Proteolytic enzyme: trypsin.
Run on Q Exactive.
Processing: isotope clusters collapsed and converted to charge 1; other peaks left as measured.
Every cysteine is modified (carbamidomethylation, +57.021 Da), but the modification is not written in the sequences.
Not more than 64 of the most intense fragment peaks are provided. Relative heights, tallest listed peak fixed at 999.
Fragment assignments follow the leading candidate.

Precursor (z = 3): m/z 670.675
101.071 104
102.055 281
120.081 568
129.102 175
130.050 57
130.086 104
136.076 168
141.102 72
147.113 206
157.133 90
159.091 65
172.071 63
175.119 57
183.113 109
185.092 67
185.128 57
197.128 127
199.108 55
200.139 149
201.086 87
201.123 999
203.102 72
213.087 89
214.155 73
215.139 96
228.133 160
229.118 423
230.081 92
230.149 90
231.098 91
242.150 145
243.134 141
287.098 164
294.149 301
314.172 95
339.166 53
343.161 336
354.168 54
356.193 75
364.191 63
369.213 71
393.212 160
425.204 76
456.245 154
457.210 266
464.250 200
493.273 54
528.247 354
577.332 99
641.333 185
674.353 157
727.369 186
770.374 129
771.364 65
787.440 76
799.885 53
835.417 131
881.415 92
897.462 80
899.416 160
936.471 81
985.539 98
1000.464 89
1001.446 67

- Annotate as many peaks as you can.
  {"147.113": "y1", "294.149": "y2", "457.210": "y3", "528.247": "y4", "641.333": "y5", "770.374": "y6", "899.416": "y7", "1000.464": "y8", "229.118": "b2", "343.161": "b3", "456.245": "b4", "897.462": "b8", "129.102": "y1-H2O", "130.086": "y1-NH3", "230.149": "y2-CH4SO", "393.212": "y3-CH4SO", "464.250": "y4-CH4SO", "577.332": "y5-CH4SO", "835.417": "y7-CH4SO", "936.471": "y8-CH4SO", "201.123": "a2", "157.133": "AL-CO internal", "185.128": "AL internal", "197.128": "LT-H2O internal", "200.139": "LN-CO internal", "201.086": "EA internal", "203.102": "TE-CO internal", "213.087": "TE-H2O internal", "214.155": "LQ-CO internal", "215.139": "LT internal", "228.133": "LN internal", "231.098": "TE internal", "242.150": "LQ internal", "243.134": "IE internal", "314.172": "IEA internal", "356.193": "NLQ internal", "101.071": "imm. Q", "102.055": "imm. E", "136.076": "imm. Y"}

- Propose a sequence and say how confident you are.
  DLNLQIEALTEELAYM(+15.99)K - very strong, 99%

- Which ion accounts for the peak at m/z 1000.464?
  Ion: y8. m/z: 1000.464. Corresponds to the last 8 residues (TEELAYMK), charge 1+.

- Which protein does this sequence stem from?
  Si:dkeyp-113d7.4 protein (krt1-19e, Q1JQ08), residues 250 to 266.

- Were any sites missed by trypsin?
  There are none.

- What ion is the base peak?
  The peak at m/z 201.123 belongs to a2, i.e. the first 2 residues (DL), charge 1+, minus CO.